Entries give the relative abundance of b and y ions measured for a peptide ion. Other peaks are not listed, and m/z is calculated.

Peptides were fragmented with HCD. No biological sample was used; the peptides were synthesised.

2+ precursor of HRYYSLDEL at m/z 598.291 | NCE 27
132.102	9	y1
261.145	5	y2
294.167	6	b2
354.167	5	b5++
376.171	4	y3
410.709	6	b6++
457.231	2	b3
468.222	94	b7++
489.255	1	y4
532.743	100	b8++
576.288	2	y5
620.294	11	b4
707.326	8	b5
820.410	17	b6
935.437	31	b7
1058.515	2	y8
1064.480	15	b8

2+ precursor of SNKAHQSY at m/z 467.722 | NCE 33
182.081	100	y1
202.082	36	b2
269.113	52	y2
269.640	7	b5++
330.177	9	b3
333.670	40	b6++
367.185	10	y6++
377.186	16	b7++
397.172	17	y3
401.214	25	b4
424.206	11	y7++
534.231	28	y4
538.273	59	b5
605.268	24	y5
666.332	43	b6
733.363	37	y6
753.364	7	b7

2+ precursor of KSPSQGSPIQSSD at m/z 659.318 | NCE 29
134.045	11	y1
216.134	27	b2
221.077	62	y2
308.109	45	y3
313.187	2	b3
336.669	3	b7++
385.196	21	b8++
400.219	4	b4
436.167	35	y4
441.738	9	b9++
505.767	22	b10++
528.278	16	b5
549.283	21	b11++
585.299	7	b6
592.799	10	b12++
646.304	39	y6
672.331	53	b7
733.336	5	y7
769.384	4	b8
790.358	7	y8
882.468	100	b9
1010.527	74	b10
1097.559	18	b11
1102.501	25	y11

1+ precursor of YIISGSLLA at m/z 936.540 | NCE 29
203.139	12	y2
277.155	100	b2
390.239	49	b3
477.271	23	b4
621.324	73	b6
734.408	36	b7

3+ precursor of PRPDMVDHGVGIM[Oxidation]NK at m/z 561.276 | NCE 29
147.113	60	y1
254.161	12	b2
261.156	29	y2
348.679	10	b6++
406.192	10	b7++
436.226	56	y8++
466.241	40	b4
474.721	50	b8++
503.232	91	b9++
521.275	16	y4
543.274	55	y10++
552.766	100	b10++
578.297	16	y5
581.277	67	b11++
597.281	28	b5
637.819	54	b12++
677.365	40	y6
696.350	11	b6
711.337	35	b13++
734.387	60	y7
768.358	15	b14++
811.377	90	b7

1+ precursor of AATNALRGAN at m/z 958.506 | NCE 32
358.172	26	b4
417.220	20	y4
429.209	86	b5
542.293	31	b6
698.394	100	b7
755.416	26	b8
826.453	44	b9

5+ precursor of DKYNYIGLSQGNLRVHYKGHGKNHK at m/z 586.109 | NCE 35
147.113	71	y1
244.129	14	b2
284.172	14	y2
292.169	12	y5++
398.215	15	y3
407.193	17	b3
453.257	17	y8++
521.235	49	b4
534.789	15	y9++
582.320	26	y15+++
583.331	28	y5
603.318	15	y10++
625.007	29	y16+++
654.017	62	y17+++
684.299	100	b5
691.712	15	y18+++
710.719	52	y19+++
777.411	57	y7
854.404	22	b7
872.977	42	y15++
905.506	17	y8
937.006	15	y16++
980.522	43	y17++
1068.570	11	y9

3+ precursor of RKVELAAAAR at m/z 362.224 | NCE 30
175.119	38	y1
192.640	1	b3++
194.619	2	y4++
230.137	1	y5++
246.156	16	y2
257.161	8	b4++
285.203	6	b2
313.703	8	b5++
317.193	56	y3
349.221	3	b6++
384.272	8	b3
388.230	100	y4
459.267	94	y5
513.314	41	b4
572.352	16	y6
626.398	7	b5
697.436	5	b6
701.394	3	y7

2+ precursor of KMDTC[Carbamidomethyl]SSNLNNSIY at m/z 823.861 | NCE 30
182.081	36	y1
260.143	6	b2
295.165	33	y2
375.170	16	b3
462.681	11	b8++
476.217	11	b4
519.223	18	b9++
576.245	6	b10++
633.266	33	b11++
636.248	25	b5
676.782	100	b12++
723.280	26	b6
810.312	13	b7
924.355	49	b8
1037.439	73	b9
1151.482	43	b10
1265.525	13	b11
1352.557	23	b12